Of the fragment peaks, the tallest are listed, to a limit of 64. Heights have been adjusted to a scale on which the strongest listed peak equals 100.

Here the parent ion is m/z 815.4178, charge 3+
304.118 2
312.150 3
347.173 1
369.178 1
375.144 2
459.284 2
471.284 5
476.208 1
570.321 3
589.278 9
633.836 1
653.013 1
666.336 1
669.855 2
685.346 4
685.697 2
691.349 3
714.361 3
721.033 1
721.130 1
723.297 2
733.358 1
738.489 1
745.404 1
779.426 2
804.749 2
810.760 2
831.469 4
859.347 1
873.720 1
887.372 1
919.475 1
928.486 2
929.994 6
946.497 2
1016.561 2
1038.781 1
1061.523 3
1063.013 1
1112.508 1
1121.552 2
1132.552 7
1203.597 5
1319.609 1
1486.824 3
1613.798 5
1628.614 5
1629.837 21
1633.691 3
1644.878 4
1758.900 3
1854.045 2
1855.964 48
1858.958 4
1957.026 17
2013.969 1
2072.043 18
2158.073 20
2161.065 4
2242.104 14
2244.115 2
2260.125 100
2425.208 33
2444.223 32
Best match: AITSDTPNSALNNELAHLNALHK, probability 90%
Elemental formula: C104H170N32O36
Theoretical neutral mass: 2443.2455 Da
Precursor mass error: -5.7 ppm
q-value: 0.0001
Source protein: Tetratricopeptide repeat domain containing protein (PDIGIT_LOCUS6816, A0A9W4UFI2)
Species: Periconia digitata
Measured neutral mass: 2443.232 Da
Residues whose order the peaks leave open: A1-I2, T3-S4, L11-L21, H22-K23
What each peak is:
y13: 1486.824
y14++: 779.426
y15: 1644.878
y16: 1758.900
y17: 1855.964
y17++: 928.486
y18: 1957.026
y19: 2072.043
y21: 2260.125
b6: 589.278
b21: 2161.065
y17-H2O++: 919.475
y21-H2O: 2242.104
y21-H2O++: 1121.552
Likely interfering peptide: VSLQAADDPGAFNVVK, charge 2, m/z 815.92; its peaks: b6 570.321, b7 685.346, y8 831.469, y9 946.497, y10 1061.523, y11 1132.552, y12 1203.597

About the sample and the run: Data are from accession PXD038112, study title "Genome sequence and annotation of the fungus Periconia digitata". The specimen is from Periconia digitata. Experimental condition: strain: Y3 (CNCM I-4278); material: mycelium. Cleavage enzyme: trypsin. The mass spectrometer was timsTOF Pro.